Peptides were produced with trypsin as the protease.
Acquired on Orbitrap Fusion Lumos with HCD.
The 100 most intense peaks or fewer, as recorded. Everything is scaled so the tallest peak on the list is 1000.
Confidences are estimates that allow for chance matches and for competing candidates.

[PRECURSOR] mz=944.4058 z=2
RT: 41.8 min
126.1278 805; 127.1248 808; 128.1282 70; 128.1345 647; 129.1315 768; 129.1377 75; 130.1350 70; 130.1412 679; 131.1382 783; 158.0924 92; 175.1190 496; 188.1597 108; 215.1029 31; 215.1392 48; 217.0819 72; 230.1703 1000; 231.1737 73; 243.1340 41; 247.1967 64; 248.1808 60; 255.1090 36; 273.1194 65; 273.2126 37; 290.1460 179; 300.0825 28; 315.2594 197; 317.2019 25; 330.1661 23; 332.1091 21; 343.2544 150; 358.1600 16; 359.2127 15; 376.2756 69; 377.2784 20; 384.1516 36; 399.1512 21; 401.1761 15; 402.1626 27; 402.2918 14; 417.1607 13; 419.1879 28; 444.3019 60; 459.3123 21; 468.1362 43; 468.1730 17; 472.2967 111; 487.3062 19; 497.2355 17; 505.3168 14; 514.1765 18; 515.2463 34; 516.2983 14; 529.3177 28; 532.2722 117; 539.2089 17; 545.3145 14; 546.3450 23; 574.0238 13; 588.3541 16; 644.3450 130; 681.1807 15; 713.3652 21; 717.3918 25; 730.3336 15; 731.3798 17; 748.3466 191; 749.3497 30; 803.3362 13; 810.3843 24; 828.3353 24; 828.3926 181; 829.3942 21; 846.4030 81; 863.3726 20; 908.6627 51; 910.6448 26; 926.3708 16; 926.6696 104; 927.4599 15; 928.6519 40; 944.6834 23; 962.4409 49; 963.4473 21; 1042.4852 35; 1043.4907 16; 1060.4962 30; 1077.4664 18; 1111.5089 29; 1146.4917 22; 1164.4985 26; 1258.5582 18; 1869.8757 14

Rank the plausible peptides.
[+229.1629]-LEGDS[+79.9663]DVDSELEDR
Confidence in the match: secure, 99%

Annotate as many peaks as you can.
| m/z | ion |
|---|---|
| 230.17 | tag ion |
| 127.12 | tag reporter |
| 126.13 | tag reporter |
| 131.14 | tag reporter |
| 129.13 | tag reporter |
| 130.14 | tag reporter |
| 128.13 | tag reporter |
| 175.12 | y_1 |
| 315.26 | a_1 |
| 748.35 | y_6 |
| 828.39 | b_6-H3PO4 |
| 290.15 | y_2 |
| 343.25 | b_1 |
| 644.35 | b_4 |
| 532.27 | y_4 |
| 472.30 | b_2 |
| 158.09 | y_1-NH3 |
| 129.14 | tag reporter |
| 231.17 | tag ion isotope |
| 217.08 | int SE |
| 128.13 | tag reporter |
| 130.14 | tag reporter |
| 273.12 | y_2-NH3 |
| 444.30 | a_2 |
| 962.44 | y_8 |
| 215.14 | int EL-CO |
| 243.13 | int EL |
| 1042.49 | b_8-H3PO4 |
| 515.25 | y_4-NH3 |
| 215.10 | int DV |
| 749.35 | y_6 isotope |
| 419.19 | y_3 |
| 529.32 | b_3 |
| 402.16 | y_3-NH3 |
| 330.17 | int SEL |
| 1146.49 | y_10-H3PO4 |
| 829.39 | b_6-H3PO4 isotope |
| 963.45 | y_8 isotope |
| 332.11 | int DSE |
| 713.37 | b_5-H3PO4 |
| 863.37 | y_7 |
| 1077.47 | y_9 |
| 1258.56 | b_10-H3PO4 |
| 1043.49 | b_8-H3PO4 isotope |
| 358.16 | int LED |
| 926.37 | b_6 |
| 927.46 | b_7-H3PO4 |
| 730.33 | y_6-H2O |
| 401.18 | y_3-H2O |
| 417.16 | int DVDS |